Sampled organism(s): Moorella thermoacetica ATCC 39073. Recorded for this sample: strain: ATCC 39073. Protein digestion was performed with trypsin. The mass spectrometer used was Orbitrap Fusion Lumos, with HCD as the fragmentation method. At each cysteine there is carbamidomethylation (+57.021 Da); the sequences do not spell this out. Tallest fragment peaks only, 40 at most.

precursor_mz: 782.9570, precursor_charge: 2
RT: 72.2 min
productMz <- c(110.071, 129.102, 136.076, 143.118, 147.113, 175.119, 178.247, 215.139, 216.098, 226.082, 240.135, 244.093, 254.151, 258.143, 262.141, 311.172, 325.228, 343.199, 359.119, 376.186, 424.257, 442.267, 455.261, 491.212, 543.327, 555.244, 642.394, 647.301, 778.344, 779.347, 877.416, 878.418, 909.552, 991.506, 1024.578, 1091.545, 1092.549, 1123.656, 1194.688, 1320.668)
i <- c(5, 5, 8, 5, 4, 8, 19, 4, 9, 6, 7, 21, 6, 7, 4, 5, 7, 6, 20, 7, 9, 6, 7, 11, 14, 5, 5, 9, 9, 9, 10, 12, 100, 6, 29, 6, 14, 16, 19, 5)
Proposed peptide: VGTIAVDPAVVPLGTR
Confidence: near certain
Elemental formula: C70H121N19O21
Calculated mass: 1563.8984 Da
What each peak is:
- 909.552: y9
- 1024.578: y10
- 1194.688: y12
- 1123.656: y11
- 543.327: y5
- 424.257: b5-H2O
- 175.119: y1
- 258.143: b3
- 240.135: b3-H2O
- 442.267: b5
- 343.199: GTIA internal
- 642.394: y6
- 129.102: a2
- 215.139: TI internal